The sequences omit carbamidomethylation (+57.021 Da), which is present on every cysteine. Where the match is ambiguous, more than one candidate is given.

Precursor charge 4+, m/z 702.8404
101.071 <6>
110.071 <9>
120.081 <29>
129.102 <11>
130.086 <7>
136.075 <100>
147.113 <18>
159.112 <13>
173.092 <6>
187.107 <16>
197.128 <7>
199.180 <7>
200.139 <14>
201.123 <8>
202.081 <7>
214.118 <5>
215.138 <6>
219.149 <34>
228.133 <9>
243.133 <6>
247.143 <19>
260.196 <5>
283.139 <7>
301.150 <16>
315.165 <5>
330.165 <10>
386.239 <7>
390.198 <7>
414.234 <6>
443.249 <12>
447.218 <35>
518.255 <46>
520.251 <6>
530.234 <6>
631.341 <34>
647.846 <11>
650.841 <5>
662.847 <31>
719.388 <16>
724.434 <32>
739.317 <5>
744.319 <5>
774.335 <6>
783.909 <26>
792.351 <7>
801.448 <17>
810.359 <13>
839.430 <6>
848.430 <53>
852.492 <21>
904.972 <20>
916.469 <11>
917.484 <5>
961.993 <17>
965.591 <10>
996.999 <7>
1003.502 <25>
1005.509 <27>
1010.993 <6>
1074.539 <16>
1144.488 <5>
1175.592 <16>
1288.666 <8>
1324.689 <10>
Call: FVSSSSSGAYGGGYGGVLTASDGLLAGNEK
Confidence: confident
Other candidates: nothing close
PTMs: none
Chemical formula: C121H186N32O45
Error: +2.7 ppm
Share of listed intensity explained: 53%
Source protein: Keratin, type I cytoskeletal 19 (KRT19, P08727)
Species: Homo sapiens
Precursor neutral mass: 2807.332 Da
Order not shown by the fragments: F1-V2, S3-G8, Y10-G13, Y14-V17, G23-L24, N28-E29
Peak identities: {"120.081": "F immonium", "129.102": "y1-H2O", "130.086": "y1-NH3", "136.075": "Y immonium", "147.113": "y1", "159.112": "internal-VS-CO", "173.092": "internal-TA", "187.107": "internal-VS", "197.128": "internal-LT-H2O", "214.118": "internal-GGV", "215.138": "internal-LT", "219.149": "a2", "247.143": "b2", "390.198": "y3", "447.218": "y4", "518.255": "y5", "631.341": "y6", "739.317": "b8", "792.351": "b9-H2O", "801.448": "y8", "810.359": "b9", "916.469": "y9", "1003.502": "y10", "1074.539": "y11", "1144.488": "b13", "1175.592": "y12", "1288.666": "y13"}

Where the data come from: Sample from Homo sapiens. Sample conditions: material: primary fallopian tube epithelial cells. The protease here was trypsin. For these spectra the fragmentation method was HCD.